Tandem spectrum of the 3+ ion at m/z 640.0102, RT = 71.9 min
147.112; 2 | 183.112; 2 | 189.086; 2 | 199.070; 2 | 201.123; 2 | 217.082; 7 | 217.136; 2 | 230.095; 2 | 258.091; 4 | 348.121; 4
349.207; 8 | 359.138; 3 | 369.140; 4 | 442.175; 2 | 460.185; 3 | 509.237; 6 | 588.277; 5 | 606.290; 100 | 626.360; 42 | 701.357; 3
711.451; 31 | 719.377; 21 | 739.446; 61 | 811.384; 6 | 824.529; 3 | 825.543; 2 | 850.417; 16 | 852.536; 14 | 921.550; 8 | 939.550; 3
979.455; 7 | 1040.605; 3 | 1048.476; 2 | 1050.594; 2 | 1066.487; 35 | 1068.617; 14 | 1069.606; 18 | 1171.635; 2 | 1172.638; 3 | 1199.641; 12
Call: LRELNILSEMLPC[Carbamidomethyl]TTK
ID confidence: 0.99
Runners-up: none found
Formula: C82H144N22O26S2 | Calculated monoisotopic mass: 1917.0064 Da | Share of listed intensity explained: 87% | Bonds covered: 10 of 15 | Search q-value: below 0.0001 | Protein match: GMP synthase [glutamine-hydrolyzing] (SMACR_09163, A0A8S8ZY63) | Protein positions: 34-49 | Observed mass: 1917.009 Da | Residues whose order the peaks leave open: L1-N5
Peaks accounted for:
mz,ion
147.112,y1
349.207,y3
509.237,y4
606.290,y5
719.377,y6
850.417,y7
979.455,y8
1066.487,y9
626.360,b5
739.446,b6
852.536,b7
1199.641,b10
588.277,y5-H2O
701.357,y6-H2O
1048.476,y9-H2O
921.550,b8-H2O
1050.594,b9-H2O
711.451,a6
824.529,a7
183.112,internal LS-H2O
189.086,internal SE-CO
199.070,internal SE-H2O
201.123,internal LS
217.082,internal SE
230.095,internal PC[Carbamidomethyl]-CO
258.091,internal PC[Carbamidomethyl]
348.121,internal SEM
359.138,internal PC[Carbamidomethyl]T
460.185,internal PC[Carbamidomethyl]TT

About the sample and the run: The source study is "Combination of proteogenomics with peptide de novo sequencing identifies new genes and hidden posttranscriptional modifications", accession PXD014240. Taxonomy: Sordaria macrospora. Recorded for this sample: strain: R19027 (wild type); genotype: wild type; genome: PRJNA391581; material: mycelium; time: 7 days; medium: BMM liquid medium; method: trypsin digestion, pH 8. The proteins had been digested by trypsin.